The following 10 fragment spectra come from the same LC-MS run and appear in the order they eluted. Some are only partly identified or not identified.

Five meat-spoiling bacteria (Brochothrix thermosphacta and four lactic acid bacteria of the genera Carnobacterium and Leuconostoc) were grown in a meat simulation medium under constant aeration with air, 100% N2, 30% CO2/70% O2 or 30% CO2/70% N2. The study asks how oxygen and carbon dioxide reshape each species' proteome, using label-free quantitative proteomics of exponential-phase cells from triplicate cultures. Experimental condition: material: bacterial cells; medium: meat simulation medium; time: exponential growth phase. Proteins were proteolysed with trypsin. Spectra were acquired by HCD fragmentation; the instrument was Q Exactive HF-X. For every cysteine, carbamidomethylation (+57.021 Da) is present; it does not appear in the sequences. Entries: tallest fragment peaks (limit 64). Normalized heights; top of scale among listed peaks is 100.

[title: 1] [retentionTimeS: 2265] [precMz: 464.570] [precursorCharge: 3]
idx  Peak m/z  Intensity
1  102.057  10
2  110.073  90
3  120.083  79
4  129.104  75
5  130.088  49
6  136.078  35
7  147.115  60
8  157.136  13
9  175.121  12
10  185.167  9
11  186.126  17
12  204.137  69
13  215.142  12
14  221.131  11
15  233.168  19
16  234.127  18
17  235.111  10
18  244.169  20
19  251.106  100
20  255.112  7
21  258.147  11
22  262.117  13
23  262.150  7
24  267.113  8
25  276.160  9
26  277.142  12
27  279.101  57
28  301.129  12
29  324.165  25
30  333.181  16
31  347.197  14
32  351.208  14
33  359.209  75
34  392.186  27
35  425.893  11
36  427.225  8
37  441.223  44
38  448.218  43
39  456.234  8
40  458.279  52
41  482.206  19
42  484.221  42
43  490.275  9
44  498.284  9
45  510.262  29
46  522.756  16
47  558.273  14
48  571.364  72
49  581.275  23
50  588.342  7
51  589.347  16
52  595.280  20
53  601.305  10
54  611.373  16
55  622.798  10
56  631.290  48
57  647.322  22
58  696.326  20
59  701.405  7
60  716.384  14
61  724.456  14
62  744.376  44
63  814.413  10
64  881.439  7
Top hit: DRPDFIHYAEK at M+1 [99%]
Cleavages seen: 8 of 10
Protein: DUF1295 domain-containing protein (RAK27_03740, A0AAW9JMX1)
Measured neutral mass: 1390.688 Da (M+1 peak)
Matched peaks:
147.115	y1
276.160	y2
347.197	y3
510.262	y4
647.322	y5
324.165	y5²⁺
425.893	y10³⁺
484.221	b4
631.290	b5
744.376	b6
881.439	b7
441.223	b7²⁺
522.756	b8²⁺
558.273	b9²⁺
622.798	b10²⁺
129.104	y1-H2O
130.088	y1-NH3
258.147	y2-H2O
255.112	b2-NH3
716.384	a6
102.057	immonium E
110.073	immonium H
120.083	immonium F
136.078	immonium Y

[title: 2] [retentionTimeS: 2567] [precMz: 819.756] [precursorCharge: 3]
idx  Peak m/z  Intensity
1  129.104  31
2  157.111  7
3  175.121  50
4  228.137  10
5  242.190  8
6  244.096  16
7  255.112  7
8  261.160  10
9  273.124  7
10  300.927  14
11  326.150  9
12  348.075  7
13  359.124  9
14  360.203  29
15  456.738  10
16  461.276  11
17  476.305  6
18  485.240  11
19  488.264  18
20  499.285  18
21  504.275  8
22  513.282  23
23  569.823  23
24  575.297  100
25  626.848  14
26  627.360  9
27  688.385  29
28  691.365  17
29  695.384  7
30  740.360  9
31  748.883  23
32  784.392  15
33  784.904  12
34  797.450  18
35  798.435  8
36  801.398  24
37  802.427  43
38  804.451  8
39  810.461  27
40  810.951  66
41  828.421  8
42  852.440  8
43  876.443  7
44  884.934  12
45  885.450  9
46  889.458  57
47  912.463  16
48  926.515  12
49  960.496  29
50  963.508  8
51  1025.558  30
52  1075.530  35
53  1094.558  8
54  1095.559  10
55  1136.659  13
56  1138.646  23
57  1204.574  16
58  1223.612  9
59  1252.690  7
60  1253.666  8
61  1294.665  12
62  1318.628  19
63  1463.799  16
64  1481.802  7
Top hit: KLPHGYDTILNEDASNISQGQR at M+1 [99%]
Cleavages seen: 15 of 21
Protein: ABC transporter ATP-binding protein (RAK27_01380, A0AAW9JUH4)
Measured neutral mass: 2456.246 Da (M+1 peak)
Matched peaks:
175.121	y1
360.203	y3
488.264	y4
575.297	y5
688.385	y6
802.427	y7
889.458	y8
960.496	y9
1075.530	y10
1204.574	y11
1318.628	y12
242.190	b2
476.305	b4
912.463	b8
456.738	b8²⁺
1025.558	b9
513.282	b9²⁺
1138.646	b10
569.823	b10²⁺
1252.690	b11
626.848	b11²⁺
691.365	b12²⁺
748.883	b13²⁺
784.392	b14²⁺
884.934	b16²⁺
157.111	y1-H2O
504.275	b9-H2O²⁺
740.360	b13-NH3²⁺
228.137	internal LN
244.096	internal NE
255.112	internal ASN-H2O
273.124	internal ASN
359.124	internal NED

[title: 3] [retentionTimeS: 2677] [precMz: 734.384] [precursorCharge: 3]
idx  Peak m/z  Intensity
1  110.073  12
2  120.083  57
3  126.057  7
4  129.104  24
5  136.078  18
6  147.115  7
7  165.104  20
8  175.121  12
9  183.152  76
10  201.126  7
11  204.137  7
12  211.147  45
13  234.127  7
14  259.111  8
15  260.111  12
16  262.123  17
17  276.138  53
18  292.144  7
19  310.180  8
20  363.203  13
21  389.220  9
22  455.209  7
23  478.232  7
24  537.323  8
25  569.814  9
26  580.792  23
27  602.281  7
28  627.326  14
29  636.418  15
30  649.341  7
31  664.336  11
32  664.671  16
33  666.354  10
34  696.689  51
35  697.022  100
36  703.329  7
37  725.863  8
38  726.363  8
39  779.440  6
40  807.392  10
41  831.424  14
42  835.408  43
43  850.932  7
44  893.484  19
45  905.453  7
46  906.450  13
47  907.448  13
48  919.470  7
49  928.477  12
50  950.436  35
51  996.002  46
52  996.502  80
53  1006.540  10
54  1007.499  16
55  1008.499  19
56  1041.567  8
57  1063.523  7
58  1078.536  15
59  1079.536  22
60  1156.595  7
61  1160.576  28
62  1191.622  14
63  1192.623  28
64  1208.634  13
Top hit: LPPGHYFTKPLN[Deamidated]GEMEITR [90%]
Cleavages seen: 8 of 18
Protein: asparagine synthase (glutamine-hydrolyzing) (asnB, A0AAW9JPU1)
Measured neutral mass: 2200.130 Da
Matched peaks:
175.121	y1
649.341	y5
835.408	y7
950.436	y8
1063.523	y9
1160.576	y10
580.792	y10²⁺
996.002	y17²⁺
664.336	y17³⁺
696.689	y18³⁺
211.147	b2
1041.567	b9
569.814	b10²⁺
183.152	a2
292.144	internal PGH
455.209	internal PGHY
602.281	internal PGHYF
703.329	internal PGHYFT
110.073	immonium H
120.083	immonium F
136.078	immonium Y
664.671	y17³⁺ M+1
697.022	y18³⁺ M+1
996.502	y17²⁺ M+1

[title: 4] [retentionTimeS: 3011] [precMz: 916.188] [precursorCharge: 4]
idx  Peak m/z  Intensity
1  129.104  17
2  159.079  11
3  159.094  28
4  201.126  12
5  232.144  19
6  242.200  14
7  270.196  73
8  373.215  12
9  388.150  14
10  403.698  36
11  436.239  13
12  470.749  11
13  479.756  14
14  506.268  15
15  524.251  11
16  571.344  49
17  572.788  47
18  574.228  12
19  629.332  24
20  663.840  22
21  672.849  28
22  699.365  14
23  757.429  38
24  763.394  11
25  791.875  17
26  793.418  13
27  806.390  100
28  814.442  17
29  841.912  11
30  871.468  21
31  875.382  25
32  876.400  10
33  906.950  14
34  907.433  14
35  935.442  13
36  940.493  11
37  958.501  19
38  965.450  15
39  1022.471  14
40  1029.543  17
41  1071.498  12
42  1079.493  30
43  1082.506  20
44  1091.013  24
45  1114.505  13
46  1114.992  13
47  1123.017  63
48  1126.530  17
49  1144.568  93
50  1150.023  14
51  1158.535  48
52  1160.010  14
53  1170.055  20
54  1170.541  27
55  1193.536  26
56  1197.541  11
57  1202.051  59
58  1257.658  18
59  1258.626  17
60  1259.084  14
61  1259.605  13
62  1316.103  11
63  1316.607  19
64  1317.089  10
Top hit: RLPGFWGGSADLSASNNTM[Oxidation]VAGEKDFEPGQYEGR at M+2 [99%]
Cleavages seen: 21 of 33
Protein: Transketolase (tkt, A0AAW9JZU0)
Measured neutral mass: 3660.723 Da (M+2 peak)
Matched peaks:
232.144	y2
524.251	y4
806.390	y7
403.698	y7²⁺
935.442	y8
1082.506	y9
1197.541	y10
791.875	y14²⁺
965.450	y17²⁺
1022.471	y18²⁺
1079.493	y19²⁺
1123.017	y20²⁺
1158.535	y21²⁺
1202.051	y22²⁺
1316.103	y24²⁺
270.196	b2
571.344	b5
757.429	b6
814.442	b7
871.468	b8
436.239	b8²⁺
958.501	b9
479.756	b9²⁺
1029.543	b10
1144.568	b11
572.788	b11²⁺
1257.658	b12
629.332	b12²⁺
672.849	b13²⁺
1091.013	y20-CH4SO²⁺
1114.505	y20-NH3²⁺
1126.530	y21-CH4SO²⁺
1150.023	y21-NH3²⁺
1170.055	y22-CH4SO²⁺
1193.536	y22-NH3²⁺
940.493	b9-H2O
470.749	b9-H2O²⁺
506.268	b10-H2O²⁺
663.840	b13-H2O²⁺
699.365	b14-H2O²⁺
242.200	a2
159.079	internal SA
201.126	internal LS
159.094	immonium W
1316.607	y24²⁺ M+1

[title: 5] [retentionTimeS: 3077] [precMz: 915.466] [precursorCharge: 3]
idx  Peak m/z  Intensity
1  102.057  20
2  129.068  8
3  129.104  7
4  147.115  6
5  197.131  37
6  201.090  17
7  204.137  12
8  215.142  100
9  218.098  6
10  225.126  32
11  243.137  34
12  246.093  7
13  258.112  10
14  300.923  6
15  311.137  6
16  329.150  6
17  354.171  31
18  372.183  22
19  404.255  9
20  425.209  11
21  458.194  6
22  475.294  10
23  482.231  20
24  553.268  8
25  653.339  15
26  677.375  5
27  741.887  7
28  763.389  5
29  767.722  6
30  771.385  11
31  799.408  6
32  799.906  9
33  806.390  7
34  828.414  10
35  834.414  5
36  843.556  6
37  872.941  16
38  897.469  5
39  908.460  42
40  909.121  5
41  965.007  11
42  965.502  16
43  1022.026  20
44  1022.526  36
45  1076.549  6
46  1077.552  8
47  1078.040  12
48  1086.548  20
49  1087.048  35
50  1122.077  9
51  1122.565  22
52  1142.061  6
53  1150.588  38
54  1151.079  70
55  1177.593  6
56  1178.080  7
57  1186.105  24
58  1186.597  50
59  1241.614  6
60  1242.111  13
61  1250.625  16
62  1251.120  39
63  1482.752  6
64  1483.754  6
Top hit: EIEAGAENIAFDEHEEDRIVASIGK at M+2 [95%]
Cleavages seen: 17 of 24
Protein: Uncharacterized protein (RAK27_00525, A0AAW9JUH6)
Measured neutral mass: 2743.376 Da (M+2 peak)
Matched peaks:
147.115	y1
204.137	y2
404.255	y4
475.294	y5
843.556	y8
677.375	y12²⁺
741.887	y13²⁺
799.408	y14²⁺
872.941	y15²⁺
908.460	y16²⁺
965.007	y17²⁺
1022.026	y18²⁺
1086.548	y19²⁺
1122.077	y20²⁺
1150.588	y21²⁺
1186.105	y22²⁺
1250.625	y23²⁺
243.137	b2
372.183	b3
129.104	y1-H2O
1077.552	y19-H2O²⁺
1078.040	y19-NH3²⁺
1142.061	y21-NH3²⁺
1177.593	y22-NH3²⁺
1241.614	y23-H2O²⁺
1242.111	y23-NH3²⁺
225.126	b2-H2O
354.171	b3-H2O
425.209	b4-H2O
482.231	b5-H2O
553.268	b6-H2O
102.057	a1
215.142	a2
909.121	precursor-NH3³⁺
129.068	internal AG
201.090	internal EA
258.112	internal EAG
329.150	internal EAGA
799.906	y14²⁺ M+1
965.502	y17²⁺ M+1
1022.526	y18²⁺ M+1
1087.048	y19²⁺ M+1
1186.597	y22²⁺ M+1
1251.120	y23²⁺ M+1

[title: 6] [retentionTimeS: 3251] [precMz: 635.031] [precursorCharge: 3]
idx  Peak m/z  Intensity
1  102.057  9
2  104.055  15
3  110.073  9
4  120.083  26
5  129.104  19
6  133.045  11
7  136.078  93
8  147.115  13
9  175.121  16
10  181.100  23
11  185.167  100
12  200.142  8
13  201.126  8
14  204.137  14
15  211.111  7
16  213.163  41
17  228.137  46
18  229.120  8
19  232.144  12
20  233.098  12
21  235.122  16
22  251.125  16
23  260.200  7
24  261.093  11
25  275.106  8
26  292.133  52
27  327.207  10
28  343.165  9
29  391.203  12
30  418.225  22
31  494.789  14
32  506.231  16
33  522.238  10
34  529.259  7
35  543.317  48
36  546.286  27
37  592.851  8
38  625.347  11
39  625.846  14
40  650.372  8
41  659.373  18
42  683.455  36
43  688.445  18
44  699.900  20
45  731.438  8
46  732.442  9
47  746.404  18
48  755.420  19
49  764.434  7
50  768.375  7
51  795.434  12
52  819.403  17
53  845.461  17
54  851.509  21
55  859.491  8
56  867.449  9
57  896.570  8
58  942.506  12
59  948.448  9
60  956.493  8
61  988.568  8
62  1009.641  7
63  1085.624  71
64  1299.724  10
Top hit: LVYQVDVPHYSISIIR at M+1 [99%]
Cleavages seen: 9 of 15
Protein: Cysteine protease StiP family protein (RAK27_13165, A0AAW9JSV1)
Measured neutral mass: 1902.071 Da (M+1 peak)
Matched peaks:
175.121	y1
688.445	y6
851.509	y7
988.568	y8
494.789	y8²⁺
1085.624	y9
543.317	y9²⁺
592.851	y10²⁺
1299.724	y11
650.372	y11²⁺
699.900	y12²⁺
845.461	y14²⁺
213.163	b2
755.420	y13-NH3²⁺
185.167	a2
200.142	internal QV-CO
201.126	internal SI
228.137	internal QV
235.122	internal PH
292.133	internal YQ
343.165	internal QVD
391.203	internal VYQ
506.231	internal YQVD
110.073	immonium H
136.078	immonium Y

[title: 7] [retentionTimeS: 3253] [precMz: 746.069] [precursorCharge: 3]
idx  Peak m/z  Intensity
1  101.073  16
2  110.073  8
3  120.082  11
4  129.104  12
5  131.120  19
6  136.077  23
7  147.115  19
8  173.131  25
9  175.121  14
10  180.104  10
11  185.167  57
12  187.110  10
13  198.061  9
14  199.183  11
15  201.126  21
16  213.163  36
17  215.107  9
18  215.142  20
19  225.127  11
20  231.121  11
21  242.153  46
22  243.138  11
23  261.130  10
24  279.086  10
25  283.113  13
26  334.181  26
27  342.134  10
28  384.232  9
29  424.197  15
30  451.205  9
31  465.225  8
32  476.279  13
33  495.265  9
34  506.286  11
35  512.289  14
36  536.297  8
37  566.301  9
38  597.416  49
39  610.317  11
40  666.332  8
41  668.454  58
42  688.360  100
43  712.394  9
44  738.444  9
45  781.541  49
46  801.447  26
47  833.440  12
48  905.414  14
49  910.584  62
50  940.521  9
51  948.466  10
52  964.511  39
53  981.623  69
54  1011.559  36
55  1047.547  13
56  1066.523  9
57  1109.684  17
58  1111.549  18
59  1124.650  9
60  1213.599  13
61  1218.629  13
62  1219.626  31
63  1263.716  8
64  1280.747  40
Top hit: LENNKIDLAIM[Oxidation]YLPDESIK at M+1 [99%]
Cleavages seen: 9 of 18
Measured neutral mass: 2235.185 Da (M+1 peak)
Matched peaks:
147.115	y1
476.279	y4
688.360	y6
801.447	y7
964.511	y8
1111.549	y9
243.138	b2
940.521	b8
1011.559	b9
506.286	b9²⁺
1124.650	b10
129.104	y1-H2O
1047.547	y9-CH4SO
225.127	b2-H2O
215.142	a2
342.134	internal PDE
424.197	internal IM[Oxidation]Y
136.077	immonium Y

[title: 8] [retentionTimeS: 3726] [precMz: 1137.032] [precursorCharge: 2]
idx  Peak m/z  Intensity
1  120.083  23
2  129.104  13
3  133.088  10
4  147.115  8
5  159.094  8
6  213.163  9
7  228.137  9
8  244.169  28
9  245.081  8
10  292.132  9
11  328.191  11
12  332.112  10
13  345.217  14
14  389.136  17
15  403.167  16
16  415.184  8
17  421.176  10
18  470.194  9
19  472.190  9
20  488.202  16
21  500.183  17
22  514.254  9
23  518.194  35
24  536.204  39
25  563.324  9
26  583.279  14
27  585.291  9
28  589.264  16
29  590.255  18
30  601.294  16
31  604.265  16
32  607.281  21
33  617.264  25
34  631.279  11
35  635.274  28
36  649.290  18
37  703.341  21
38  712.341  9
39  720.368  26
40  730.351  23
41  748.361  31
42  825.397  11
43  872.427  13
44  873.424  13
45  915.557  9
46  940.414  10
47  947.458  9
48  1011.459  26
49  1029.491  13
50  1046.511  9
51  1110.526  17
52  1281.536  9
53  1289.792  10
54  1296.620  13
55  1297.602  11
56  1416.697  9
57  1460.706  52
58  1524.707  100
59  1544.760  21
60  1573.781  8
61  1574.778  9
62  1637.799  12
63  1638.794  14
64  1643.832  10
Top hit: FGSEDVLPMWVADM[Oxidation]DFATPK at M+1 [99%]
Cleavages seen: 14 of 19
Protein: cysteine-S-conjugate beta-lyase (RAK27_00025, A0AAW9JKG3)
Measured neutral mass: 2272.049 Da (M+1 peak)
Matched peaks:
147.115	y1
244.169	y2
345.217	y3
563.324	y5
825.397	y7
940.414	y8
1011.459	y9
1110.526	y10
1296.620	y11
1524.707	y13
1637.799	y14
292.132	b3
421.176	b4
536.204	b5
635.274	b6
748.361	b7
129.104	y1-H2O
328.191	y3-NH3
947.458	y9-CH4SO
1460.706	y13-CH4SO
1573.781	y14-CH4SO
403.167	b4-H2O
518.194	b5-H2O
617.264	b6-H2O
730.351	b7-H2O
607.281	a6
720.368	a7
213.163	internal VL
245.081	internal ED
332.112	internal SED
389.136	internal GSED
415.184	internal PMW
514.254	internal PMWV
585.291	internal PMWVA
120.083	immonium F
159.094	immonium W
1574.778	y14-CH4SO M+1
1638.794	y14 M+1

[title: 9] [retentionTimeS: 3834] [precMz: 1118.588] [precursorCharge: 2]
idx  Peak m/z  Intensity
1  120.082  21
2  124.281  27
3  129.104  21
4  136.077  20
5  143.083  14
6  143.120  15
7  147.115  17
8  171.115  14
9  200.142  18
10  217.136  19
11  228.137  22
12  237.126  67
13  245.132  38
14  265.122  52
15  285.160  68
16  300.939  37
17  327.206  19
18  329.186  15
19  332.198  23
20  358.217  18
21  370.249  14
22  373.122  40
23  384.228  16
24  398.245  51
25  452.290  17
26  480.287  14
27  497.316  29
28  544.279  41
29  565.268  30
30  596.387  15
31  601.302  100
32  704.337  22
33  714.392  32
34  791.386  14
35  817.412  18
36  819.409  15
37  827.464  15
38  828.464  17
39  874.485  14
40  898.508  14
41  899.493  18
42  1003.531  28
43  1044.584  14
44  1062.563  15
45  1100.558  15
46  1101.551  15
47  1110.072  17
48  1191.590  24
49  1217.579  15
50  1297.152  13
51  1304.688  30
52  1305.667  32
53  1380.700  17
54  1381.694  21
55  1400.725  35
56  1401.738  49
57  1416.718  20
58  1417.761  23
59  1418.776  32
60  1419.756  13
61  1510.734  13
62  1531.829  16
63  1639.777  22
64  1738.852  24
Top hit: IGGEEFALLIENESLEETLK at M+2 [55%] or something unlisted [45%]
Measured neutral mass: 2235.161 Da (M+2 peak)
Matched peaks:
147.115	y1
1191.590	y10
1417.761	y12
171.115	b2
228.137	b3
704.337	b7
817.412	b8
129.104	y1-H2O
1400.725	y12-NH3
143.120	a2
200.142	a3
120.082	immonium F
1401.738	y12-NH3 M+1
1418.776	y12 M+1

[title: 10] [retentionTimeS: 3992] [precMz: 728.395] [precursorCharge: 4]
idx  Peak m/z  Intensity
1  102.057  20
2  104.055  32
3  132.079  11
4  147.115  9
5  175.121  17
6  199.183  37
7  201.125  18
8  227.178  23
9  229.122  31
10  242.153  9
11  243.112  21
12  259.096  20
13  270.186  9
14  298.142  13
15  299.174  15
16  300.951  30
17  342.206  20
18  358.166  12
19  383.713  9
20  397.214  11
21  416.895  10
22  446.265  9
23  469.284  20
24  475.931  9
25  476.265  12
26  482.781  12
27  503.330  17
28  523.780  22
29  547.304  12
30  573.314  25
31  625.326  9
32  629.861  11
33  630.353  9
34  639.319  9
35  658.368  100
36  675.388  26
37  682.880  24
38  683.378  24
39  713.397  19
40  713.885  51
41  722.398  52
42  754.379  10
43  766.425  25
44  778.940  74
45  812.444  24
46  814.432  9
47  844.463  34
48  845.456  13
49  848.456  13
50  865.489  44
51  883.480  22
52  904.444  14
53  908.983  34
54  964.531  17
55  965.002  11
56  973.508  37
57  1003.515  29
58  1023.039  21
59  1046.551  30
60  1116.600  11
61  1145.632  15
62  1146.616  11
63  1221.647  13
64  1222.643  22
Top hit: IINQPEAVVEEMLQGLVYAHGDSIKR at M+1 [99%]
Cleavages seen: 17 of 25
Protein: Dihydroxyacetone kinase subunit DhaK (dhaK, A0AAW9KC19)
Measured neutral mass: 2909.551 Da (M+1 peak)
Matched peaks:
175.121	y1
675.388	y6
812.444	y7
883.480	y8
1046.551	y9
523.780	y9²⁺
573.314	y10²⁺
629.861	y11²⁺
658.368	y12²⁺
722.398	y13²⁺
778.940	y14²⁺
844.463	y15²⁺
908.983	y16²⁺
973.508	y17²⁺
1023.039	y18²⁺
814.432	y22³⁺
227.178	b2
469.284	b4
766.425	b7
865.489	b8
1222.643	b11
713.397	y13-H2O²⁺
713.885	y13-NH3²⁺
848.456	b8-NH3
199.183	a2
201.125	internal SI
229.122	internal VE
242.153	internal LQ
243.112	internal NQ
259.096	internal EE
270.186	internal AVV
298.142	internal PEA
299.174	internal LQG
358.166	internal VEE
397.214	internal PEAV
625.326	internal PEAVVE
102.057	immonium E
104.055	immonium M